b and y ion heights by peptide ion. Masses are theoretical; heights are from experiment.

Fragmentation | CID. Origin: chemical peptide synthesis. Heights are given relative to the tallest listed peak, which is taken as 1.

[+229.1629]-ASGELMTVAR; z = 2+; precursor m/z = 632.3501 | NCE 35
[
574.303 | 1.00 b4
963.493 | 0.92 y9
687.387 | 0.80 b5
690.397 | 0.79 y6
1089.581 | 0.63 b9
919.476 | 0.59 b7
818.428 | 0.55 b6
1018.544 | 0.37 b8
301.207 | 0.36 b1
876.461 | 0.36 y8
819.439 | 0.22 y7
388.239 | 0.16 b2
577.313 | 0.15 y5
446.272 | 0.14 y4
445.261 | 0.10 b3
345.224 | 0.06 y3
246.156 | 0.05 y2
438.734 | 0.02 y8++
]

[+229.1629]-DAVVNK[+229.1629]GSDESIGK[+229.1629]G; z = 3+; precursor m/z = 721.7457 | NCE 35
[
672.880 | 1.00 b9++
910.020 | 0.36 y14++
819.477 | 0.33 y6
690.435 | 0.22 y5
824.967 | 0.17 y12++
490.319 | 0.15 y3
737.401 | 0.15 b10++
345.197 | 0.14 b1
780.917 | 0.14 b11++
775.433 | 0.13 y11++
515.303 | 0.11 b3
837.459 | 0.11 b12++
874.501 | 0.11 y13++
416.234 | 0.09 b2
543.340 | 0.08 b6++
614.371 | 0.08 b4
615.366 | 0.08 b8++
603.403 | 0.06 y4
865.970 | 0.06 b13++
1078.558 | 0.06 y9
571.850 | 0.04 b7++
728.414 | 0.04 b5
934.504 | 0.04 y7
1021.536 | 0.03 y8
345.721 | 0.02 y5++
433.297 | 0.02 y2
1344.752 | 0.01 b9
]

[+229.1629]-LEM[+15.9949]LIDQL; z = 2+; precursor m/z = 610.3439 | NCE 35
[
845.500 | 1.00 b5
375.187 | 0.28 y3
732.416 | 0.21 b4
960.527 | 0.17 b6
488.271 | 0.09 y4
472.297 | 0.07 b2
260.160 | 0.05 y2
619.332 | 0.05 b3
748.391 | 0.03 y6
1088.586 | 0.03 b7
343.254 | 0.02 b1
877.434 | 0.02 y7
]

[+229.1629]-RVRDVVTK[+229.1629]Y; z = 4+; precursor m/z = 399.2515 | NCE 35
[
471.642 | 1.00 b8+++
252.827 | 0.55 b4+++
352.556 | 0.15 b7+++
182.081 | 0.13 y1
318.873 | 0.12 b6+++
539.339 | 0.12 y2
285.850 | 0.11 b5+++
477.806 | 0.11 b6++
378.738 | 0.07 b4++
640.387 | 0.07 y3
419.765 | 0.06 y5++
838.524 | 0.05 y5
370.231 | 0.04 y4++
214.485 | 0.03 b3+++
428.272 | 0.03 b5++
321.224 | 0.02 b3++
641.441 | 0.02 b3
386.271 | 0.01 b1
528.330 | 0.01 b7++
]

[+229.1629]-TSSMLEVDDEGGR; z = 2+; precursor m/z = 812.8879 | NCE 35
[
1207.571 | 1.00 b9
1092.544 | 0.75 b8
418.250 | 0.71 b2
533.231 | 0.57 y5
878.449 | 0.46 b6
749.406 | 0.26 b5
747.327 | 0.23 y7
977.518 | 0.20 b7
289.162 | 0.19 y3
1294.558 | 0.19 y12
1336.614 | 0.19 b10
636.322 | 0.18 b4
989.453 | 0.15 y9
1450.657 | 0.11 b12
505.282 | 0.09 b3
1120.494 | 0.09 y10
331.218 | 0.08 b1
876.369 | 0.08 y8
648.258 | 0.06 y6
647.783 | 0.03 y12++
1393.635 | 0.03 b11
374.167 | 0.01 y7++
560.751 | 0.01 y10++
]

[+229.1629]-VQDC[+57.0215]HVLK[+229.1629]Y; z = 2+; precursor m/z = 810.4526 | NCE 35
[
719.916 | 1.00 b8++
572.324 | 0.67 b3
1048.581 | 0.53 y6
652.423 | 0.27 y3
968.482 | 0.20 b6
539.339 | 0.19 y2
869.414 | 0.17 b5
732.355 | 0.16 b4
1081.566 | 0.14 b7
751.492 | 0.12 y4
1163.608 | 0.10 y7
329.239 | 0.09 b1
888.550 | 0.09 y5
1291.667 | 0.09 y8
457.297 | 0.08 b2
646.337 | 0.03 y8++
541.287 | 0.02 b7++
444.779 | 0.01 y5++
524.794 | 0.01 y6++
]

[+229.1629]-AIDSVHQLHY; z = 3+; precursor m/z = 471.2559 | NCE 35
[
616.350 | 1.00 b4
442.225 | 0.55 y7++
349.174 | 0.53 y5++
490.772 | 0.53 b7++
529.318 | 0.47 b3
547.314 | 0.44 b8++
715.419 | 0.31 b5
697.342 | 0.30 y5
426.742 | 0.22 b6++
560.283 | 0.15 y4
182.081 | 0.14 y1
319.140 | 0.10 y2
432.224 | 0.09 y3
398.709 | 0.05 y6++
414.291 | 0.05 b2
301.207 | 0.03 b1
556.280 | 0.02 y9++
852.478 | 0.02 b6
1093.620 | 0.02 b8
499.738 | 0.01 y8++
]

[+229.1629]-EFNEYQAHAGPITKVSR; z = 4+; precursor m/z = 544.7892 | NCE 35
[
749.367 | 1.00 b4
688.825 | 0.79 b10++
464.782 | 0.66 y9++
476.597 | 0.66 y13+++
624.796 | 0.57 b8++
793.894 | 0.52 b12++
632.860 | 0.50 y12++
361.219 | 0.48 y3
489.314 | 0.46 y4
533.312 | 0.45 y10++
568.830 | 0.45 y11++
590.362 | 0.44 y5
620.324 | 0.39 b3
714.391 | 0.34 y13++
835.934 | 0.33 y15++
660.315 | 0.29 b9++
429.264 | 0.27 y8++
857.520 | 0.19 y8
506.281 | 0.18 b2
912.430 | 0.16 b5
355.877 | 0.15 y10+++
379.556 | 0.14 y11+++
928.557 | 0.14 y9
639.002 | 0.12 b15+++
703.446 | 0.12 y6
262.151 | 0.10 y2
359.213 | 0.10 b1
519.611 | 0.10 y14+++
737.352 | 0.10 b11++
800.499 | 0.10 y7
295.685 | 0.09 y5++
400.753 | 0.09 y7++
1111.526 | 0.09 b7
668.013 | 0.08 b16+++
245.161 | 0.07 y4++
557.625 | 0.07 y15+++
844.418 | 0.07 b13++
175.119 | 0.06 y1
422.242 | 0.06 y12+++
605.979 | 0.06 b14+++
778.913 | 0.06 y14++
1040.489 | 0.05 b6
909.468 | 0.04 y16++
181.113 | 0.03 y3++
286.512 | 0.03 y8+++
352.227 | 0.02 y6++
197.459 | 0.01 y5+++
235.154 | 0.01 y6+++
908.465 | 0.01 b14++
1065.616 | 0.01 y10
]

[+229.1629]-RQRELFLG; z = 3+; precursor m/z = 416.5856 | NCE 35
[
530.317 | 1.00 b6++
336.192 | 0.31 y3
449.276 | 0.26 y4
456.782 | 0.25 b5++
586.859 | 0.16 b7++
400.240 | 0.15 b4++
578.318 | 0.15 y5
257.669 | 0.11 b2++
189.123 | 0.10 y2
386.271 | 0.05 b1
193.639 | 0.03 b1++
514.330 | 0.02 b2
]

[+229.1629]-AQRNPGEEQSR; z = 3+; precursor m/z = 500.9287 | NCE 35
[
556.288 | 1.00 b8++
620.318 | 0.98 b9++
802.369 | 0.96 y7
293.187 | 0.76 b3++
350.209 | 0.71 b4++
401.688 | 0.67 y7++
663.834 | 0.63 b10++
519.252 | 0.55 y4
390.210 | 0.51 y3
705.316 | 0.33 y6
429.266 | 0.31 b2
648.295 | 0.29 y5
175.119 | 0.24 y1
427.246 | 0.24 b6++
916.412 | 0.24 y8
301.207 | 0.22 b1
600.789 | 0.16 y10++
262.151 | 0.10 y2
585.367 | 0.08 b3
398.735 | 0.06 b5++
699.410 | 0.06 b4
458.710 | 0.04 y8++
536.760 | 0.04 y9++
]

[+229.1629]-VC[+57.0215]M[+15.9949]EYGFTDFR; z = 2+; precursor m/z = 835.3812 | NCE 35
[
322.187 | 1.00 y2
1348.575 | 0.90 b9
905.415 | 0.20 y7
765.347 | 0.10 b4
]

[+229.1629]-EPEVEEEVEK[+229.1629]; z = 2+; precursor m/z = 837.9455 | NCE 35
[
1316.678 | 1.00 y9
359.213 | 0.48 b1
604.387 | 0.24 y3
1090.583 | 0.23 y7
585.308 | 0.21 b3
991.515 | 0.21 y6
376.276 | 0.19 y1
1071.504 | 0.19 b7
505.318 | 0.18 y2
862.472 | 0.18 y5
1299.615 | 0.18 b9
733.429 | 0.16 y4
813.419 | 0.16 b5
942.462 | 0.14 b6
1170.573 | 0.12 b8
684.377 | 0.11 b4
658.843 | 0.09 y9++
456.266 | 0.02 b2
1219.625 | 0.02 y8
]

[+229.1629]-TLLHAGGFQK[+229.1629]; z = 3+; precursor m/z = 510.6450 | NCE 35
[
347.726 | 1.00 b4++
440.266 | 0.79 b7++
557.386 | 0.69 b3
504.334 | 0.58 y2
765.446 | 0.56 y5
411.755 | 0.39 b6++
376.276 | 0.38 y1
694.445 | 0.36 b4
383.245 | 0.35 b5++
577.830 | 0.30 b9++
708.424 | 0.22 y4
836.483 | 0.21 y6
487.274 | 0.19 y7++
651.403 | 0.19 y3
418.745 | 0.18 y6++
326.205 | 0.09 y3++
444.302 | 0.06 b2
252.671 | 0.04 y2++
331.218 | 0.03 b1
513.800 | 0.03 b8++
354.716 | 0.02 y4++
1026.593 | 0.01 b8
]

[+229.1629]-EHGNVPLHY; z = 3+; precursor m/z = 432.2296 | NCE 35
[
334.172 | 1.00 b4++
529.277 | 0.83 y4
383.706 | 0.80 b5++
371.698 | 0.78 y6++
488.774 | 0.72 b7++
248.639 | 0.25 b2++
557.304 | 0.25 b8++
496.272 | 0.20 b2
319.140 | 0.19 y2
277.150 | 0.15 b3++
766.405 | 0.14 b5
628.345 | 0.13 y5
359.213 | 0.09 b1
265.142 | 0.07 y4++
799.410 | 0.07 y7
182.081 | 0.06 y1
667.336 | 0.06 b4
742.388 | 0.05 y6
553.293 | 0.03 b3
976.541 | 0.03 b7
314.676 | 0.02 y5++
468.738 | 0.02 y8++
400.208 | 0.01 y7++
]